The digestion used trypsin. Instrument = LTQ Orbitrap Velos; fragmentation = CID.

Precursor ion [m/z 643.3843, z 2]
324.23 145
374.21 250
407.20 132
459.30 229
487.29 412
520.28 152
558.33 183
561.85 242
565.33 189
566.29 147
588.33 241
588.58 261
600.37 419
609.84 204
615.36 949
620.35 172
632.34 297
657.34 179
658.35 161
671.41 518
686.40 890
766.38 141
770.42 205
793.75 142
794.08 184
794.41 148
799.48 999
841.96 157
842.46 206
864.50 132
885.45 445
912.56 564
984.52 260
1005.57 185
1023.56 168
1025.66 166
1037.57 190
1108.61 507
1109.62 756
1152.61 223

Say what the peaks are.
y5+ 558.33; y6+ 615.36; y7+ 686.40; y8+ 799.48; y9+ 912.56; y11++ 561.85; b3+ 374.21; b4+ 487.29; b5+ 600.37; b6+ 671.41; a4+ 459.30; internal PII 324.23

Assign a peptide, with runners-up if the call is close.
YPIILAGNGVIR
Confidence in the match: high

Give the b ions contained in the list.
b3, b4, b5 and b6.

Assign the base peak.
m/z 799.48 is identified as y8+, representing the last 8 residues (LAGNGVIR), charge 1+.

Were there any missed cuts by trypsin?
No.

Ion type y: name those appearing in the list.
y5, y6, y7, y8, y9 and y11.